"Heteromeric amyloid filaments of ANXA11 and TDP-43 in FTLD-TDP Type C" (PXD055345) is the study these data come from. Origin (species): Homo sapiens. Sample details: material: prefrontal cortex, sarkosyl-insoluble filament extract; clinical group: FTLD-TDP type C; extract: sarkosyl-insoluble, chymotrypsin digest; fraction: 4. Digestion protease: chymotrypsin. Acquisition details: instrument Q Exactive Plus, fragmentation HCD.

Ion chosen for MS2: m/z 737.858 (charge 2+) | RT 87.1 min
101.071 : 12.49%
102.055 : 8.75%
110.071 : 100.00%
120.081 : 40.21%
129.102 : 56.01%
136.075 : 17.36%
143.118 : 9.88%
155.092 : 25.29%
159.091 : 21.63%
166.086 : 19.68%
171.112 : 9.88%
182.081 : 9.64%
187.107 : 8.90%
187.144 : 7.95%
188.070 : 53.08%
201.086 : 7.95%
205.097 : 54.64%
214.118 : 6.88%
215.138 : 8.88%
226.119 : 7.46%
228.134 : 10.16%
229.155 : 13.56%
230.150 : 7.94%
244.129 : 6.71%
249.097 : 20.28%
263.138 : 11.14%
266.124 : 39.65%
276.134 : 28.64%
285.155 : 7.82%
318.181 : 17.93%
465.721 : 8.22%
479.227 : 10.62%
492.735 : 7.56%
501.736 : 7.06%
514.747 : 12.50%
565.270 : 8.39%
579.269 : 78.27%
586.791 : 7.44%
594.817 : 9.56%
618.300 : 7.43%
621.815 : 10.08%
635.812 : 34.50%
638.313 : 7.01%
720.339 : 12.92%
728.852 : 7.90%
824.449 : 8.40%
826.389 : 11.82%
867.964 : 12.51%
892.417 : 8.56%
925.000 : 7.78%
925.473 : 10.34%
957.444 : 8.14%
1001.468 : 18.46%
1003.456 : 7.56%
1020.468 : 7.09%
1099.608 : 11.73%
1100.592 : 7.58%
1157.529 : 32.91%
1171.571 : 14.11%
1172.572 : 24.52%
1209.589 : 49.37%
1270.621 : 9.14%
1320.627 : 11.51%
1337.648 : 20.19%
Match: HQSSDRFVAELW [confident, 99%]
Mods: none
Formula: C66H95N19O20
Calculated mass: 1473.7001 Da
Bonds covered: 6 of 11
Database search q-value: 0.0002
Observed mass: 1473.701 Da
Fragment ions: 205.097 (y1), 318.181 (y2), 1209.589 (y10), 1337.648 (y11), 266.124 (b2), 957.444 (b8), 479.227 (b8^2), 514.747 (b9^2), 1157.529 (b10), 579.269 (b10^2), 1270.621 (b11), 635.812 (b11^2), 1320.627 (y11-17), 249.097 (b2-17), 728.852 (parent-18^2), 143.118 (internal-VA-28), 171.112 (internal-VA), 201.086 (internal-AE), 101.071 (imm Q), 102.055 (imm E), 110.071 (imm H), 120.081 (imm F), 159.091 (imm W)
Another precursor seems to contribute: YRPEAPDTALGIVSTKDTQF (3+), giving 166.086 (y1), 638.313 (y5), 826.389 (y7), 1001.468 (b9), 1171.571 (b11)